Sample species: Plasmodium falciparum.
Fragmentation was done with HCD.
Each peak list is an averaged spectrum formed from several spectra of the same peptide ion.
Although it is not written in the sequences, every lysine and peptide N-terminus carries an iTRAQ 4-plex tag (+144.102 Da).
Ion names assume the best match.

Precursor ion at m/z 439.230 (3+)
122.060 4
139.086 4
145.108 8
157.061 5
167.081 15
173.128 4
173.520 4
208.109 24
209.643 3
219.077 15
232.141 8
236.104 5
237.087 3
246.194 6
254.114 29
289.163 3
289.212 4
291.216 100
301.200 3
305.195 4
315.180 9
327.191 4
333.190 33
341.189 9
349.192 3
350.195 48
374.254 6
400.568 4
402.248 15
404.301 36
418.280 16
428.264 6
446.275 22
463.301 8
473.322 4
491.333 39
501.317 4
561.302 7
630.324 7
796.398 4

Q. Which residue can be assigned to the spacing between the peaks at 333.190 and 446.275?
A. The gap equals 113.085 and corresponds to leucine or isoleucine (L/I), which has a residue mass of 113.084.

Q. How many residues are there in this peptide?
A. Peptide length = 9 residues.

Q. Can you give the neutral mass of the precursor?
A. By the relation M = (m/z − 1.00728) × 3, M is 1314.668 Da.

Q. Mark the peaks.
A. {"y_1 +K": 291.216, "y_2 +I": 404.301, "y_3 +S": 491.333, "b_1 +S": 232.141, "b_2 +T": 333.190, "b_3 +I": 446.275, "b_4 +D": 561.302, "y_3-H2O": 473.322, "b_2-H2O": 315.180, "b_3-H2O": 428.264, "b_5-H3PO4": 630.324, "a_2": 305.195, "a_3": 418.280, "tag ion": 145.108}

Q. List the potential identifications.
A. {"STIDS[Phospho]PSIK": "98%"}